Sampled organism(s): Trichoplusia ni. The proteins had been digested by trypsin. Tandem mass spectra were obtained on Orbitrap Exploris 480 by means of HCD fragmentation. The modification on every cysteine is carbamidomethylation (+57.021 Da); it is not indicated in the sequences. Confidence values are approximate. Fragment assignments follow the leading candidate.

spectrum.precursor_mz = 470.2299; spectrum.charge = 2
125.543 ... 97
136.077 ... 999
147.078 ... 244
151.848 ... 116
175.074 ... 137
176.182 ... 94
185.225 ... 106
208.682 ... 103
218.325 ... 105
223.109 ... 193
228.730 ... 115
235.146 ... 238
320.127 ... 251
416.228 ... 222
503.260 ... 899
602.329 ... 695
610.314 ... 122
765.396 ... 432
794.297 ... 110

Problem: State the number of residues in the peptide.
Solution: Length: 9 residues.

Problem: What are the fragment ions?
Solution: Y immonium 136.077, a2 147.078, b2 175.074, b3-H2O 320.127, y4 416.228, y5 503.260, y6 602.329, y7 765.396

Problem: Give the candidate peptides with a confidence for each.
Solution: SSYVSSGPR
Est. probability: 0.99

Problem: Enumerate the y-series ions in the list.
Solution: y4, y5, y6 and y7.

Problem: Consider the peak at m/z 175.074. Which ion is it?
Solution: The peak at m/z 175.074 is b2: the first 2 residues (SS), charge 1+.